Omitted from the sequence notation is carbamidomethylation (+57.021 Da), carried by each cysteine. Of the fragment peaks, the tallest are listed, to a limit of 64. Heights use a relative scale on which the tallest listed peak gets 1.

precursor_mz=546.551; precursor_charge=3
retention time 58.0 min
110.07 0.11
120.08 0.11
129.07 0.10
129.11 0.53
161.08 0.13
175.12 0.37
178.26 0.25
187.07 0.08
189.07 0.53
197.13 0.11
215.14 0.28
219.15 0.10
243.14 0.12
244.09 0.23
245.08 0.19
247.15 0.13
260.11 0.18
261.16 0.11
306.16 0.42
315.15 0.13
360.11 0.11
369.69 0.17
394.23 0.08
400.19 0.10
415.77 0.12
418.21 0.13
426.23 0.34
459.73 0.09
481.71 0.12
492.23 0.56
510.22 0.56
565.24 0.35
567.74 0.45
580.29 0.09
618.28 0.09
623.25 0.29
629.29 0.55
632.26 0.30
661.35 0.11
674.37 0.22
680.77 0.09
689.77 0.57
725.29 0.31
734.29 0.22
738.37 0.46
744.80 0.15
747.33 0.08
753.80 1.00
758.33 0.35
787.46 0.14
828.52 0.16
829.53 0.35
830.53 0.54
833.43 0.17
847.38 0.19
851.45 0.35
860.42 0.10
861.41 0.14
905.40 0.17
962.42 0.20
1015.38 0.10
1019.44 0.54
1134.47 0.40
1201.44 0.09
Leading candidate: MGADEDGGFEHGEMR [firm, 99%]
Modifications: none
Molecular formula: C65H96N20O26S2
Monoisotopic mass: 1636.6246 Da
Share of listed intensity explained: 58%
Bonds covered: 13 of 14
Protein's organism: Rhizobium etli
Labelled peaks: 110.07 -> imm. H | 120.08 -> imm. F | 129.07 -> internal-GA | 161.08 -> a(2) | 175.12 -> y(1) | 187.07 -> internal-AD | 189.07 -> b(2) | 244.09 -> internal-GAD | 245.08 -> internal-DE | 260.11 -> b(3) | 306.16 -> y(2) | 315.15 -> y(5)++ | 360.11 -> internal-DED | 481.71 -> y(8)++ | 492.23 -> y(4) | 510.22 -> y(9)++ | 567.74 -> y(10)++ | 623.25 -> y(11)-H2O++ | 629.29 -> y(5) | 632.26 -> y(11)++ | 680.77 -> y(12)-H2O++ | 689.77 -> y(12)++ | 725.29 -> y(13)++ | 744.80 -> y(14)-H2O++ | 753.80 -> y(14)++ | 758.33 -> y(6) | 905.40 -> y(7) | 962.42 -> y(8) | 1019.44 -> y(9) | 1134.47 -> y(10)

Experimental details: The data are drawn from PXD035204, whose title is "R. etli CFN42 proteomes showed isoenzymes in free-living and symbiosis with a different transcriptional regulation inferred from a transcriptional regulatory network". The sample is from Rhizobium etli CFN 42. Conditions of this sample: strain: CFN42; material: bacteroids from root nodules; setting: symbiosis with Phaseolus vulgaris; time: 18 days post-inoculation. The peptides result from digestion with trypsin. Acquisition details: instrument LTQ, fragmentation HCD.